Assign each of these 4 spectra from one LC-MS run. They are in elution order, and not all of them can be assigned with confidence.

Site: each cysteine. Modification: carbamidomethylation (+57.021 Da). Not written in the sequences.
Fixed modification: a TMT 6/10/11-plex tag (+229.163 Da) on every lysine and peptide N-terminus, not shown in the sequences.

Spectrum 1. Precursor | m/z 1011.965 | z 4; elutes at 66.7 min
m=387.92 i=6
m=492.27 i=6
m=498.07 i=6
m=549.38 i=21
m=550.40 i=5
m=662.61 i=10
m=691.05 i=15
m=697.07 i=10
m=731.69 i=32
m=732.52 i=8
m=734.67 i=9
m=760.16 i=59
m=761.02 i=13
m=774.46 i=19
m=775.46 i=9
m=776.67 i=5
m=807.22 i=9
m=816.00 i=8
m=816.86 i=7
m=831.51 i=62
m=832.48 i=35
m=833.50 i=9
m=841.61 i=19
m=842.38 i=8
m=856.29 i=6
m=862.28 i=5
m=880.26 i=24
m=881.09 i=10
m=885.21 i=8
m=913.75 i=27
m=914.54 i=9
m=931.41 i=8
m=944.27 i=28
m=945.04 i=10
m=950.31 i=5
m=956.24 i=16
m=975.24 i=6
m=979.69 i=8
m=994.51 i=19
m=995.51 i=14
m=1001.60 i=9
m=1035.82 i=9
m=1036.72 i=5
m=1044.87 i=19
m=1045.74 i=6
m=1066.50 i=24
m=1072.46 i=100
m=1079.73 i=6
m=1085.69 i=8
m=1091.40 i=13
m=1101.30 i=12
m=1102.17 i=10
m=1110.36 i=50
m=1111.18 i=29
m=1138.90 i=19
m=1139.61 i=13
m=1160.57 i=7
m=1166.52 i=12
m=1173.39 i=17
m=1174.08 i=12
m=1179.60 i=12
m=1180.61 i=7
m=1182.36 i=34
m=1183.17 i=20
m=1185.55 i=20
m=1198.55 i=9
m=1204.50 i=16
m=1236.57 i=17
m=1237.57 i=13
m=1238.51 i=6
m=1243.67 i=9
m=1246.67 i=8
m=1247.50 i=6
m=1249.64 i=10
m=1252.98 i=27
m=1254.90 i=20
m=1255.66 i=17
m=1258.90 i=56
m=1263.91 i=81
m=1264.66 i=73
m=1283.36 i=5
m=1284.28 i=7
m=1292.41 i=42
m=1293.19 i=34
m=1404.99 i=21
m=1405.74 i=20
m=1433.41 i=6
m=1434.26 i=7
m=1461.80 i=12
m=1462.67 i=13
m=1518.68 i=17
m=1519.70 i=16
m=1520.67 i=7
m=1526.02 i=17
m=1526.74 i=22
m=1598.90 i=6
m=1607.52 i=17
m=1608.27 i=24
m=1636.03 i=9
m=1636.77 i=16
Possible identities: {"Q[+0.9840]PSGGQIHTGMGSYQQNSMGSYGPQGGQYGPQGGYPR": "40%", "QPSGGQIHTGMGSYQQN[+0.9840]SMGSYGPQGGQYGPQGGYPR": "15%", "QPSGGQ[+0.9840]IHTGMGSYQQNSMGSYGPQGGQYGPQGGYPR": "10%", "QPSGGQIHTGMGSYQ[+0.9840]QNSMGSYGPQGGQYGPQGGYPR": "10%"}
Fragment matches under the best match:
y7++: 387.92
y4: 492.27
y5: 549.38
y5 M+1: 550.40
y14++: 731.69
y15++: 760.16
y7: 774.46
y7 M+1: 775.46
y8: 831.51
y8 M+1: 832.48
y16++: 841.61
y18++: 913.75
y9: 994.51
y9 M+1: 995.51
b17++: 1001.60
b18++: 1044.87
y21++: 1079.73
b19++: 1110.36
b20++: 1138.90
y11: 1179.60
y11 M+1: 1180.61
b21++: 1182.36
y12: 1236.57
y12 M+1: 1237.57
b22++: 1263.91
b23++: 1292.41
b25++: 1404.99
y14: 1461.80
y15: 1518.68
y15 M+1: 1519.70
b29-H2O++: 1598.90

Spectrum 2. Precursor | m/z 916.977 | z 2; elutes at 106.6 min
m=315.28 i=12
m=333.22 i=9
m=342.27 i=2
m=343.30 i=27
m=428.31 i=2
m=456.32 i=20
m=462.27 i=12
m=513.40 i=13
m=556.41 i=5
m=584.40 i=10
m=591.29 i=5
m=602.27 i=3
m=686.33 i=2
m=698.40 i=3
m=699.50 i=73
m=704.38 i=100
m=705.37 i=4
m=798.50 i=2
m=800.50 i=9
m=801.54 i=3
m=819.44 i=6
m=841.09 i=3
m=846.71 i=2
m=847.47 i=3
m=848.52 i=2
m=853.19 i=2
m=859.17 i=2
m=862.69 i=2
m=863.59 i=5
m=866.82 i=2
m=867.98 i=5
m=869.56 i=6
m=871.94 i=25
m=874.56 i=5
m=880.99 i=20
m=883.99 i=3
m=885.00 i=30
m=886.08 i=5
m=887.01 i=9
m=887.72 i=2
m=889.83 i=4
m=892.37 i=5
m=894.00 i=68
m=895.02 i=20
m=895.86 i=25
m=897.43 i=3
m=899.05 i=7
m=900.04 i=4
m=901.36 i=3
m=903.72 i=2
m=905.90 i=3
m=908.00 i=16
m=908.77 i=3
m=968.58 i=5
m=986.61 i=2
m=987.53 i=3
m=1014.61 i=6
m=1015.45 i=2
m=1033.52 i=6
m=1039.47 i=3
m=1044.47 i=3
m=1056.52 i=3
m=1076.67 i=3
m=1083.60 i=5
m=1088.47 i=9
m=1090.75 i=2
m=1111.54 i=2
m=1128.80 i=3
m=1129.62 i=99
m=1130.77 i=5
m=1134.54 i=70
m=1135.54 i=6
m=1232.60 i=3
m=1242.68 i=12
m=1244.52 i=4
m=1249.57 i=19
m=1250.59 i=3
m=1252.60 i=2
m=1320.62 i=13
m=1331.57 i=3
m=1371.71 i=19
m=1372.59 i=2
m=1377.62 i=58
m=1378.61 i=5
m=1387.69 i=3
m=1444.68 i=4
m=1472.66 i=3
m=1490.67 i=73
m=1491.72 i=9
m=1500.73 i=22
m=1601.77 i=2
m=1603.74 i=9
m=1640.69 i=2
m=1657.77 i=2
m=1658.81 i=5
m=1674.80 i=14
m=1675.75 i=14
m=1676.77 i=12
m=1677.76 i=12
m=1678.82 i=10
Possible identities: {"ILGADTS[+27.9949]VDLEETGR": "80%"}
Fragment matches:
a1: 315.28
y3: 333.22
b1: 343.30
a2: 428.31
b2: 456.32
y4: 462.27
b3: 513.40
a4: 556.41
b4: 584.40
y5: 591.29
y6-H2O: 686.33
b5: 699.50
y6: 704.38
y6 M+1: 705.37
b6: 800.50
b6 M+1: 801.54
y7: 819.44
b7-H2O: 897.43
y8-NH3: 901.36
p-H2O++: 908.00
a8: 986.61
b8: 1014.61
y9: 1033.52
b9-H2O: 1111.54
b9: 1129.62
b9 M+1: 1130.77
y10: 1134.54
y10 M+1: 1135.54
y11-NH3: 1232.60
b10: 1242.68
y11: 1249.57
y11 M+1: 1250.59
y12: 1320.62
b11: 1371.71
b11 M+1: 1372.59
y13: 1377.62
y13 M+1: 1378.61
y14-H2O: 1472.66
y14: 1490.67
y14 M+1: 1491.72
b12: 1500.73
b13: 1601.77
b14: 1658.81

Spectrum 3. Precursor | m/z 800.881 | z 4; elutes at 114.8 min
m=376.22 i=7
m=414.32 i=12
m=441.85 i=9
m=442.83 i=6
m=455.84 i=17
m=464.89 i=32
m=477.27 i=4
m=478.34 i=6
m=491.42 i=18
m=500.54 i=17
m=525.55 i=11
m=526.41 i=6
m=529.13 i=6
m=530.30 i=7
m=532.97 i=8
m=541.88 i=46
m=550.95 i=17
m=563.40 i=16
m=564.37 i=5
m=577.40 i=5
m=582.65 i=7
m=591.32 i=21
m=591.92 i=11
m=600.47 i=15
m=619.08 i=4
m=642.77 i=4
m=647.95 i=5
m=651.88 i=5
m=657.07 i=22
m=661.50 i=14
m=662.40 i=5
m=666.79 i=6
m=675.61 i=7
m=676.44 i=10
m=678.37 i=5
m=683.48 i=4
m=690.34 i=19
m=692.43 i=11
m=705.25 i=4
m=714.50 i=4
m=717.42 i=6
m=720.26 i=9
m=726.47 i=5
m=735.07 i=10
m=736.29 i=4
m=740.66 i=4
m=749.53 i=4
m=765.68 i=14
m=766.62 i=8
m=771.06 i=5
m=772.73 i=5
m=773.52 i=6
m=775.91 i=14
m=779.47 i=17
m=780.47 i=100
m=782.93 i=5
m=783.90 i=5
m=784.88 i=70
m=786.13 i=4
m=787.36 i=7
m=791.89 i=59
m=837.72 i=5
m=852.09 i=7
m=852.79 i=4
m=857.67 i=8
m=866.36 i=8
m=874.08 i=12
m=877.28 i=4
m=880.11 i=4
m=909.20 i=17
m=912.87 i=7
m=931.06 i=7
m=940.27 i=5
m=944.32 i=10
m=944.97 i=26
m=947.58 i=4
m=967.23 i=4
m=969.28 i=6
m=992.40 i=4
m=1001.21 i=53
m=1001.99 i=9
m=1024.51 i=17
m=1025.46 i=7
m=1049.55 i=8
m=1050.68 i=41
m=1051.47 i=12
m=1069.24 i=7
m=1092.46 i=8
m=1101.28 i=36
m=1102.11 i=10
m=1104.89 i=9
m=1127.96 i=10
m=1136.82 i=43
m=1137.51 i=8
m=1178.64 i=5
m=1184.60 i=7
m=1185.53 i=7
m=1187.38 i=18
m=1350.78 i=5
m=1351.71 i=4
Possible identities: {"NSVCHTATVIANSFM[+15.9949]HCGTTSDQFLR picked at isotope +1": "98%"}
Elemental formula: C131[13C]4H212N39[15N]O44S3 | Source protein: 26S proteasome non-ATPase regulatory subunit 1 (PSMD1, Q99460) | Taxon: Homo sapiens
Fragment matches:
b5++ or b2-NH3: 414.32
b6++: 464.89
b7++: 500.54
b3: 530.30
b8++: 550.95
y4: 563.40
y4 M+1: 564.37
b9++ or y15-H2O+++: 600.47
b10++: 657.07
y11++ or y5-NH3: 661.50
y5: 678.37
b4: 690.34
b11++: 692.43
y12++: 735.07
y21+++: 791.89
y14++: 852.09
y15++: 909.20
y16++: 944.32
y17++: 1001.21
y9: 1024.51
y9 M+1: 1025.46
y18++: 1050.68
y19++: 1101.28
y20++: 1136.82
y10: 1184.60
y21++: 1187.38

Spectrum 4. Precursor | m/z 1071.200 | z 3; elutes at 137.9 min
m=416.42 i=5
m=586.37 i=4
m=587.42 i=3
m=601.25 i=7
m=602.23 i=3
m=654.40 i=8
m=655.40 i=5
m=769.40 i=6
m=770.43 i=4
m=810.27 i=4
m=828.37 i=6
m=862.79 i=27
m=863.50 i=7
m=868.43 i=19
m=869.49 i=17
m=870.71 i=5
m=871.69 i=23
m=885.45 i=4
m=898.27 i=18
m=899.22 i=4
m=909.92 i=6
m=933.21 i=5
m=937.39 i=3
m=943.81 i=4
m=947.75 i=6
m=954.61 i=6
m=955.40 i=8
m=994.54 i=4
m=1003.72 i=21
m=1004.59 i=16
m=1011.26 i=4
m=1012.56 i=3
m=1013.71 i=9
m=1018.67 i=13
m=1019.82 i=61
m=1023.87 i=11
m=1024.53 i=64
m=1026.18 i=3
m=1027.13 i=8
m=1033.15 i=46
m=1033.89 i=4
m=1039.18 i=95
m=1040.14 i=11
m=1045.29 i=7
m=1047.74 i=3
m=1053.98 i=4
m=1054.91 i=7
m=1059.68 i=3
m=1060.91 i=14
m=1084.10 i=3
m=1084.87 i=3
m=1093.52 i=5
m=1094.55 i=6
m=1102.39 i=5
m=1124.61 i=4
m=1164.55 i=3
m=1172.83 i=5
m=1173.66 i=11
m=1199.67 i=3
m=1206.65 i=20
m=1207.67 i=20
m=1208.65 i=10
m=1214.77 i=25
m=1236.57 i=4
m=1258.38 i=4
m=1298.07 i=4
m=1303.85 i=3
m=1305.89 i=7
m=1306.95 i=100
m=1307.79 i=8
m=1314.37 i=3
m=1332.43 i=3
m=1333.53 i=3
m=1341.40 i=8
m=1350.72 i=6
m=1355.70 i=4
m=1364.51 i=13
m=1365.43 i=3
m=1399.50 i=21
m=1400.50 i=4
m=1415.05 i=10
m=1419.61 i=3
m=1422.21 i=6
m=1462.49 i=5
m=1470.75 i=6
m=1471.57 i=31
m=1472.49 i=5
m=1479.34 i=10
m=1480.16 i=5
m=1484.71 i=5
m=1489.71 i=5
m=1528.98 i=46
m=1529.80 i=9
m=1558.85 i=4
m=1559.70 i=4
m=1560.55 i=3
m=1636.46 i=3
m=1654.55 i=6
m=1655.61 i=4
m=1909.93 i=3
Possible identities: {"WPQGAVPQLPPSAPATSEMTTT[+79.9663]PERPR": "40%", "WPQGAVPQLPPSAPATS[+79.9663]EMTTTPERPR": "30%", "WPQGAVPQLPPSAPAT[+79.9663]SEMTTTPERPR": "10%", "WPQGAVPQLPPSAPATSEMTT[+79.9663]TPERPR": "10%"}
The site of the modification is ambiguous.
Source protein: Multifunctional protein CAD (CAD, P27708) | Taxon: Homo sapiens
Fragment matches under the best match:
b1: 416.42
y5: 654.40
b5: 769.40
y15++: 862.79
b6: 868.43
y18-H3PO4++: 954.61
y18++: 1003.72
b18-H2O++: 1013.71
b8: 1093.52
y10-H3PO4: 1199.67
b9: 1206.65
b10: 1303.85
y25-H2O++: 1341.40
b13: 1558.85
b13 M+1: 1559.70

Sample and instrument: The sample was sourced from Homo sapiens. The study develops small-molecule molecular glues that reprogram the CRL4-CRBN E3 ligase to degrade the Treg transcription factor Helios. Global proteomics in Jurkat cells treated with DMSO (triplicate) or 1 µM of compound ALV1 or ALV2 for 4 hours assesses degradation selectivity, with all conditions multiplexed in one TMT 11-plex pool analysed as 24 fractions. Sample conditions: run type: fraction series; strain: Jurkat; material: cells; health: T-cell acute lymphoblastic leukemia cell line; time: 4 hours; tmt channels: vehicle (DMSO) x3, ALV1 1 µM, ALV2 1 µM; fraction: 3. Digestion was done with trypsin. Mass spectrometer Orbitrap Fusion Lumos, fragmentation CID. Fragments were measured at unit resolution, so match them within 0.5 m/z.